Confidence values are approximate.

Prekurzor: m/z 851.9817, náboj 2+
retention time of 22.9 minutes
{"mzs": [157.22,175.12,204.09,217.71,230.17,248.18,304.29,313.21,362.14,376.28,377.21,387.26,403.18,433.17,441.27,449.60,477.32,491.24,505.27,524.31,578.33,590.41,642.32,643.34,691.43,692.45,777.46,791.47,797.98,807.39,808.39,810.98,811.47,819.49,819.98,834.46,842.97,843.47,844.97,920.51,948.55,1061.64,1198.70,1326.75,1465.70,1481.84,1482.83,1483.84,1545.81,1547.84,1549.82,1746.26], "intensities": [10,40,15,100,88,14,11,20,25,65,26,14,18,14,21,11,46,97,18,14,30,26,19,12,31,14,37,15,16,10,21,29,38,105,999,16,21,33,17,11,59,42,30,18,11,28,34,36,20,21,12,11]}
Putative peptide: (+229.16)-M(+15.99)QHLEQTLTK(+229.16) (99%)
PTMs: a TMT 6/10/11-plex tag on the N-terminus, oxidation on M1 and a TMT 6/10/11-plex tag on K10
Bond coverage: 7 of 9
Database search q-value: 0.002
Order taken from the database: E5-T7
Interpreted peaks: 376.28 [y1] | 477.32 [y2] | 590.41 [y3] | 948.55 [y6] | 1061.64 [y7] | 1198.70 [y8] | 1326.75 [y9] | 377.21 [b1] | 505.27 [b2] | 642.32 [b3] | 441.27 [b2-CH4SO] | 578.33 [b3-CH4SO] | 819.98 [p-CH4SO++] | 842.97 [p-H2O++] | 843.47 [p-NH3++] | 230.17 [tag ion]

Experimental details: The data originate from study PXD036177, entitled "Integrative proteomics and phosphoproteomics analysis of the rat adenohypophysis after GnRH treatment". Sample: Rattus norvegicus. Experimental condition: material: adenohypophysis; multiplexed conditions: negative control and GnRH (gonadorelin) treated. For digestion, trypsin was used. MS instrument: Q Exactive HF | fragmentation: HCD.